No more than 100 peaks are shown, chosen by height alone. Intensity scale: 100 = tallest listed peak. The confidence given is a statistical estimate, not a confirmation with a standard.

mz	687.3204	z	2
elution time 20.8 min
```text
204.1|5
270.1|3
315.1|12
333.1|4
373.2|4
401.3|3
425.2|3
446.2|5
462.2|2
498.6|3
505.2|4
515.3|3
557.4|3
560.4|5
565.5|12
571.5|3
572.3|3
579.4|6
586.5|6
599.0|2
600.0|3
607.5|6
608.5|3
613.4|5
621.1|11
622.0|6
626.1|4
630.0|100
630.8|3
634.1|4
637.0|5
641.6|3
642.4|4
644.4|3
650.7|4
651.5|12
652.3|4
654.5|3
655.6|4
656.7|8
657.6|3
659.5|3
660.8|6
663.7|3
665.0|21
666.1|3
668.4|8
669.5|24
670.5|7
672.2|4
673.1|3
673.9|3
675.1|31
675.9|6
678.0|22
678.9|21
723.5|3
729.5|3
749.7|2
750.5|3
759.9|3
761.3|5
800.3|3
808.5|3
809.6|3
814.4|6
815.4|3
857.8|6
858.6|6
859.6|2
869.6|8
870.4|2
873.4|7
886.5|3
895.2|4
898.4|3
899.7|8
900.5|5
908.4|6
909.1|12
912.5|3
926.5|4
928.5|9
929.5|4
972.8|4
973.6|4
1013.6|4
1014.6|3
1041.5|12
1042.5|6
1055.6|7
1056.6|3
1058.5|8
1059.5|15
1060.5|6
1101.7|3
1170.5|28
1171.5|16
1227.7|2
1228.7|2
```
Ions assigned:
y2 +E(+57.02)K	333.1
y3 +L	446.2
y4 +N	560.4
y5 +Y	723.5
y6 +Y	886.5
y7 +S	973.6
y8++ +R	565.5
y9++ +E	630.0
b3 +DER	401.3
b5 +SY	651.5
b6 +Y	814.4
b7 +N	928.5
b8 +L	1041.5
b9 +E(+57.02)	1227.7
y2-H2O	315.1
y6-NH3	869.6
y9-H2O++	621.1
a3	373.2
b5 13C	652.3
b6 13C	815.4
y6-NH3 13C	870.4
b7 13C	929.5
b8 13C	1042.5
Rank 1: DERSYYNLE(+57.02)K
Match confidence: tentative, 55%
Close rivals: DERSYYNLEK(+57.02) [speculative, 20%]; something unlisted [speculative, 25%]
The doubt is over which residue is modified.

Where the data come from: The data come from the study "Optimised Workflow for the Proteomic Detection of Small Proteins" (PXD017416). Sample species: Bacillus subtilis subsp. subtilis str. 168. Recorded for this sample: strain: 168 trp+; material: cells (intracellular proteins); extract: Lys-C digest; method: LTQ Orbitrap Elite, CID. Ion dissociation was performed by CID. Fragments were measured at unit resolution, so match them within 0.5 m/z.